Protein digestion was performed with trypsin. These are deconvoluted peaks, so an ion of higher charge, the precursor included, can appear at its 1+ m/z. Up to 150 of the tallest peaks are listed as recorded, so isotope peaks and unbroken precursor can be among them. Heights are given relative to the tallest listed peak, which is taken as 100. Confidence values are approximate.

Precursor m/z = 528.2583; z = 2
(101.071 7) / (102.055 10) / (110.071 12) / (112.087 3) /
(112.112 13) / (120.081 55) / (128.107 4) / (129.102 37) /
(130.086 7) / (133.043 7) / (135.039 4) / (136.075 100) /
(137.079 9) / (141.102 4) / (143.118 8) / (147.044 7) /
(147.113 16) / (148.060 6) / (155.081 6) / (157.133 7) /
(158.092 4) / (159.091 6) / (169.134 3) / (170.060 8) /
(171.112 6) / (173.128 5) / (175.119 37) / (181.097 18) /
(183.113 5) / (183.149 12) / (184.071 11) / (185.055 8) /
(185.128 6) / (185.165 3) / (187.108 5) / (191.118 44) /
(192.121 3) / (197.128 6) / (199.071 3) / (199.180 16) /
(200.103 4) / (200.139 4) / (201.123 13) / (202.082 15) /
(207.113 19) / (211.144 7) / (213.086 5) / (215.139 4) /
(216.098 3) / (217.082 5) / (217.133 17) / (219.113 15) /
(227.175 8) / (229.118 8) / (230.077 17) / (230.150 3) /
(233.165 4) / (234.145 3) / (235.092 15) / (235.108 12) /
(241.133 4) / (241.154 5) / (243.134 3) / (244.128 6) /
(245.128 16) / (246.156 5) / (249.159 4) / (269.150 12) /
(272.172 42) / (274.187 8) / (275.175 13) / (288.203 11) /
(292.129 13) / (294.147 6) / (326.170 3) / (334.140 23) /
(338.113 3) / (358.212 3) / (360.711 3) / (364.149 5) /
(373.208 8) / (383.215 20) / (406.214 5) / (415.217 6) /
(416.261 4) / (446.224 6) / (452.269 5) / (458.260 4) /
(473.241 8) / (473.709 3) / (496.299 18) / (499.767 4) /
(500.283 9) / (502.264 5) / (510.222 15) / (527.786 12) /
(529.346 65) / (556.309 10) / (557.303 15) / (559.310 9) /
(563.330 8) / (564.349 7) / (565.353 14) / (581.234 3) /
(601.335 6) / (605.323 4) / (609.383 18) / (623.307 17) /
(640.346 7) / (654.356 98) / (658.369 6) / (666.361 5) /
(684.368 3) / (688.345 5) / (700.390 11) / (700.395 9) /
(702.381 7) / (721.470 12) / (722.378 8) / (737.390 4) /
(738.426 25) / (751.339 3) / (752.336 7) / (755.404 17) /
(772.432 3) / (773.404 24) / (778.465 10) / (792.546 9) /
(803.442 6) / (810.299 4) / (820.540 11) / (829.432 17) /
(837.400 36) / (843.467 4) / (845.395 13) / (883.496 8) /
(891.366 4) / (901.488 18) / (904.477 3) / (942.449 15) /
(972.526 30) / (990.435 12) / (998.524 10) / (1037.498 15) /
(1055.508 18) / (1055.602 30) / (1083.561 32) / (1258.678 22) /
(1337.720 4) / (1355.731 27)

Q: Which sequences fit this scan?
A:
1. AFDVLSEM[+15.9949]K, firm

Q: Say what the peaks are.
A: 120.081 (imm(F)) | 191.118 (a2) | 129.102 (y1-H2O) | 837.400 (y7) | 773.404 (y7-CH4SO) | 334.140 (b3) | 1055.508 (precursor) | 623.307 (y5) | 147.113 (y1) | 510.222 (y4) | 219.113 (b2) | 102.055 (imm(E)) | 559.310 (y5-CH4SO) | 722.378 (y6) | 130.086 (y1-NH3) | 294.147 (y2) | 446.224 (y4-CH4SO) | 192.121 (a2 M+1) | 230.150 (y2-CH4SO)

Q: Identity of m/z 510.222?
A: mz=510.222; ion=y4; description=the last 4 residues (SEMK), charge 1+

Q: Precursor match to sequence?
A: Expected m/z 528.2575; deviation +1.5 ppm.

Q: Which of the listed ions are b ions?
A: b2 and b3.